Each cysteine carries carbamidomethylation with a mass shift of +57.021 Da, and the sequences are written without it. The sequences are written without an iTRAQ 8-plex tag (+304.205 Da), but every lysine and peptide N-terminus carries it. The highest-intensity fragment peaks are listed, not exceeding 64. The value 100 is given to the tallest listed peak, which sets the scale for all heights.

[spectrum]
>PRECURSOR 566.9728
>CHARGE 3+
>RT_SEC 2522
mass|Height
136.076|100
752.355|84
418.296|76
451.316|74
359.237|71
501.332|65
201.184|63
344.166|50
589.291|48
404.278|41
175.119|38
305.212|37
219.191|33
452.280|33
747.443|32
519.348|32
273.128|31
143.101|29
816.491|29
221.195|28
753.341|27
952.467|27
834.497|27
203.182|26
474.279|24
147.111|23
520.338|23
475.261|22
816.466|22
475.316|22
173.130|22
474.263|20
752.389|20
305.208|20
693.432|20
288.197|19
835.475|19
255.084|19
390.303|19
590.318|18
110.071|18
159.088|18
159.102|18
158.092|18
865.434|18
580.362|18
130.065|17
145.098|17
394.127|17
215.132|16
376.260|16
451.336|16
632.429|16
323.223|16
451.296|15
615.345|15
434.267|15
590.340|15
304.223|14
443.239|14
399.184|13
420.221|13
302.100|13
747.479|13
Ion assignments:
136.076,Imm-Y
158.092,y1-NH3
175.119,y1
305.212,tag ion
359.237,y3
390.303,a1
418.296,b1
474.263,y4
501.332,b2-H2O
519.348,b2
589.291,y5
632.429,b3
747.443,b4
752.355,y6
816.466,b5-H2O
834.497,b5
865.434,y7
952.467,y8
Sequence: LTLDSLYDDALR
Assignment confidence: very high, 99%
Next best: none in contention
Theoretical neutral mass: 1697.9143 Da
Measured neutral mass: 1697.897 Da
Order not fixed by the main ion series: A10-L11

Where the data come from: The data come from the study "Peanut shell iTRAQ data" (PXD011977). Species: Arachis hypogaea. Sample details: run type: fraction series; material: shell; extract: high-pH reversed-phase peptide fraction; itraq channels: mixed treatment conditions. The protease used was trypsin. Instrument = TripleTOF 5600.